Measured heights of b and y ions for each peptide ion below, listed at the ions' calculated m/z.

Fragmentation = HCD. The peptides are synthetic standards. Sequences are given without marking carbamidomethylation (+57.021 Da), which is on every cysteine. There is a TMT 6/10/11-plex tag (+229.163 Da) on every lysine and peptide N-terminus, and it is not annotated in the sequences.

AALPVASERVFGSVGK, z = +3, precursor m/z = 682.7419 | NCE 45
301.207	649	b1+
372.244	999	b2+
376.276	240	y1+
433.297	350	y2+
485.328	879	b3+
532.366	100	y3+
539.832	50	y8++
582.381	80	b4+
619.398	110	y4+
676.419	260	y5+
681.450	220	b5+
683.388	40	y11++
752.487	120	b6+
781.449	160	y13++
823.488	200	y6+
837.991	50	y14++
839.519	40	b7+
922.556	110	y7+
968.561	70	b8+
1561.890	90	y13+

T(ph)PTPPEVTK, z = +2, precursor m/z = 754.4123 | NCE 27
376.276	20	y1+
411.184	390	b1+
450.274	10	y6++
477.323	10	y2+
576.392	10	y3+
609.285	20	b3+
705.434	999	y4+
899.540	100	y6+
1097.640	160	y8+

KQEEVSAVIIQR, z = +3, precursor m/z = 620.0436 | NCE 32
175.119	476	y1+
294.218	108	b1++
303.178	61	y2+
358.247	138	b2++
416.262	92	y3+
422.768	369	b3++
487.290	553	b4++
529.346	138	y4+
536.824	369	b5++
580.340	369	b6++
615.858	630	b7++
628.414	123	y5+
665.393	999	b8++
699.451	138	y6+
721.935	630	b9++
778.477	154	b10++
786.483	323	y7+
842.506	154	b11++
885.552	215	y8+
1014.594	169	y9+
1143.637	61	y10+
1271.695	46	y11+

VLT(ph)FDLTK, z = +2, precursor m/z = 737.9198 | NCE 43
329.239	999	b1+
376.276	859	y1+
442.323	360	b2+
477.323	370	y2+
590.407	549	y3+
705.434	190	y4+
852.503	170	y5+

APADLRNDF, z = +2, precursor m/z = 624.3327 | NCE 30
281.113	20	y2+
301.207	330	b1+
395.156	10	y3+
427.258	70	b6++
469.297	20	b3+
474.233	10	y8++
484.280	30	b7++
541.793	410	b8++
584.324	999	b4+
664.341	849	y5+
697.408	40	b5+
947.458	160	y8+

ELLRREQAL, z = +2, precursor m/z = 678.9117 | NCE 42
132.102	215	y1+
203.139	183	y2+
359.213	999	b1+
371.245	118	b4++
386.725	43	y6++
443.267	226	y7++
449.295	526	b5++
472.297	698	b2+
499.809	526	y8++
513.817	354	b6++
577.846	344	b7++
585.381	655	b3+
613.364	311	b8++
616.341	451	y5+
741.482	204	b4+
772.442	64	y6+
885.526	97	y7+
998.611	150	y8+

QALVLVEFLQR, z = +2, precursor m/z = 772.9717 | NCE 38
175.119	726	y1+
303.178	136	y2+
358.229	999	b1+
416.262	91	y3+
429.266	772	b2+
542.350	726	b3+
563.330	500	y4+
641.418	772	b4+
692.373	91	y5+
754.502	681	b5+
791.441	136	y6+
853.571	227	b6+
904.525	272	y7+
982.613	363	b7+
1003.594	182	y8+
1116.678	136	y9+
1129.682	91	b8+
1187.715	272	y10+

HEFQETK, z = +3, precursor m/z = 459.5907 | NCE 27
239.165	150	y2++
248.639	150	b2++
322.174	250	b3++
367.229	230	b1+
367.716	50	y4++
376.276	509	y1+
386.203	889	b4++
477.323	999	y2+
496.272	480	b2+
501.248	60	b6++
606.366	809	y3+
643.340	629	b3+
734.425	160	y4+
771.399	110	b4+

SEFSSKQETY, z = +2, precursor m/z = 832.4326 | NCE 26
182.081	20	y1+
317.202	100	b1+
446.245	230	b2+
562.821	180	b6++
593.313	150	b3+
626.851	310	b7++
680.345	120	b4+
691.372	999	b8++
741.896	909	b9++
767.377	70	b5+
897.488	90	y5+
984.520	110	y6+
1071.552	200	y7+
1124.635	30	b6+
1218.620	250	y8+
1347.663	140	y9+